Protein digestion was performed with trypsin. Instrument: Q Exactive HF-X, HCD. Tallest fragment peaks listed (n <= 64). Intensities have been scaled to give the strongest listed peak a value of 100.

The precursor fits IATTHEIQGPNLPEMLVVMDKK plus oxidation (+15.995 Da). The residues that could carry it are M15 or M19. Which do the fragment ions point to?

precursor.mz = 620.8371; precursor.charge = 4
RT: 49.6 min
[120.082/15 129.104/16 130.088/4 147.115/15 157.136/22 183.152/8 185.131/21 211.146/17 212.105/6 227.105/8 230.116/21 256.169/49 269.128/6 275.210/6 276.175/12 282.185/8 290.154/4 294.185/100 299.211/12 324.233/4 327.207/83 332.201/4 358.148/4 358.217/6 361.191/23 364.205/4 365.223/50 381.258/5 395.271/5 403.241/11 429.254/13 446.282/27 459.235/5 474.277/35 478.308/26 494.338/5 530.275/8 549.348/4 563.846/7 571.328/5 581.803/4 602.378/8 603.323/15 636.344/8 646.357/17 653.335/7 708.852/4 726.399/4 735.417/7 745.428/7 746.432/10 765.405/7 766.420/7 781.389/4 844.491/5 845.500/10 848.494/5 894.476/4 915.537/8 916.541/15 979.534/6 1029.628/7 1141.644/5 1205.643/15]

The modification is placed on M19, which gives IATTHEIQGPNLPEMLVVM(+15.99)DKK. Evidence: y5 at 636.344, y6 at 735.417 and y7 at 848.494. Fits M19. Does not fit M15.

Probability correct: 0.99
Annotation: a2 = 157.136, b2 = 185.131, y1-H2O = 129.104, y10²⁺ = 603.323, y10 = 1205.643, y1 = 147.115, y5 = 636.344, b6 = 653.335, y6 = 735.417, b7 = 766.420, y13²⁺ = 765.405, y8 = 979.534, y2 = 275.210, y10-CH4SO = 1141.644, y10-CH4SO²⁺ = 571.328, y7 = 848.494, y1-NH3 = 130.088, b11²⁺ = 581.803, b8 = 894.476